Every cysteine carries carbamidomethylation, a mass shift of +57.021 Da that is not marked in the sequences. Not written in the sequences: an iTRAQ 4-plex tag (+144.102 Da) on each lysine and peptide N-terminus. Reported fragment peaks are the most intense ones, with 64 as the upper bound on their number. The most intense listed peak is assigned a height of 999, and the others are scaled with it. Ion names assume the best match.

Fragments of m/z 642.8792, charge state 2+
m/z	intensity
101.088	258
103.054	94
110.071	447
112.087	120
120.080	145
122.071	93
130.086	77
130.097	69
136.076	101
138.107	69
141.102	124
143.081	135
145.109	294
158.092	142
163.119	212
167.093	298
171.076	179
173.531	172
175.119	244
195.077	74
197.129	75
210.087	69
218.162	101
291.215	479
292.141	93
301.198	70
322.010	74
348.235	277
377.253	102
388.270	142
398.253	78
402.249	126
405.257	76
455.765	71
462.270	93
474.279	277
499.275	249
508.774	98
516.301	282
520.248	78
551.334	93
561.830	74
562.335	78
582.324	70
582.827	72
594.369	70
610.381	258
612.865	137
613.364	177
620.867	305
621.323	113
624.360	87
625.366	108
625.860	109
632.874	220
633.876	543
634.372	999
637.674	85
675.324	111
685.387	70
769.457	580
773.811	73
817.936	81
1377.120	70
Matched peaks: 175.119 y1 | 462.270 y4 | 769.457 y7 | 516.301 b3 | 455.765 b7^2 | 158.092 y1-17 | 499.275 b3-17 | 218.162 a1 | 633.876 prec-18^2 | 634.372 prec-17^2 | 112.087 Imm-R-17 | 145.109 intact tag
Interpretation: TNRPPLSLSR, firm
Molecular formula: C52[13C]3H97N18[15N]O16
Theoretical neutral mass: 1283.7432 Da
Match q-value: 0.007
Organism: Homo sapiens
Measured neutral mass: 1283.744 Da
Residues the ladder does not order: T1-R3, P4-L6, L8-S9

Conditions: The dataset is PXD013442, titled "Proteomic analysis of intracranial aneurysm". Species sampled: Homo sapiens. Experimental condition: material: brain vessel tissue; groups in itraq mix: control and three intracranial aneurysm subgroups (pooled). Proteins were proteolysed with trypsin. Acquisition details: instrument LTQ Orbitrap, fragmentation HCD.